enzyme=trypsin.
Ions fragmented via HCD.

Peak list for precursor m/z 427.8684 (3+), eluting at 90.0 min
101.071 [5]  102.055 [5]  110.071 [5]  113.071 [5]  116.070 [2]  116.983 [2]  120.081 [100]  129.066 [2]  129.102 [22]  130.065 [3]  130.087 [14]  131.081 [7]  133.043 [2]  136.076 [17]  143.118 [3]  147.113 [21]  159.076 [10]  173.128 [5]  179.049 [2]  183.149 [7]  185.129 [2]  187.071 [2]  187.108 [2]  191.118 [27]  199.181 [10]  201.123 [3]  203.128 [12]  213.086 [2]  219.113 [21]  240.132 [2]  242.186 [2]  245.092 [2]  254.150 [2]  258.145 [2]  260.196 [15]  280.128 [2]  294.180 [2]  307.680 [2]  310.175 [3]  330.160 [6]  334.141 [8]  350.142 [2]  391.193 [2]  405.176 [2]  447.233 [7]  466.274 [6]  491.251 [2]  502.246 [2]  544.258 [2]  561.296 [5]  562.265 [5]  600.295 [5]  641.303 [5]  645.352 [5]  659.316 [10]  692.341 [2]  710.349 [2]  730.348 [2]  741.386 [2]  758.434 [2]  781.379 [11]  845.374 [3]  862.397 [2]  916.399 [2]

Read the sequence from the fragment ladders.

Precursor m/z 427.8684, charge 3+, neutral mass 1280.583 Da.

y-ion series, C-terminus onward, starting at 19.018 (water plus a proton):
y1 147.113: +128.095 = K
y2 310.175: +163.062 = Y
y3 447.233: +137.058 = H
y4 562.265: +115.032 = tentatively D
y5 659.316: +97.051 = P
y6 730.348: +71.032 = A
y7 845.374: +115.026 = D
y8 916.399: +71.025 = A
From the final y ion to the full peptide (MH+): 365.19 = a stretch that the mass alone does not identify

These steps get as far as <gap 365.19>ADAP<gap 115.032>HYK, leaving the gaps open.

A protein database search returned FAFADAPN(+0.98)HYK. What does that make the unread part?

FAF weighs 365.174, for the gap of 365.19.
N(+0.98) weighs 115.027, for the gap of 115.032.
The peptide's calculated mass is 1280.583 Da.

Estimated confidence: 99%
Explained peaks:
147.11  y1
310.18  y2
447.23  y3
562.27  y4
659.32  y5
330.16  y5++
730.35  y6
845.37  y7
916.40  y8
219.11  b2
129.10  y1-H2O
130.09  y1-NH3
191.12  a2
159.08  internal-AD-CO
187.07  internal-AD
213.09  internal-PN(+0.98)
334.14  internal-FAD
350.14  internal-PN(+0.98)H
405.18  internal-AFAD
110.07  H immonium
120.08  F immonium
136.08  Y immonium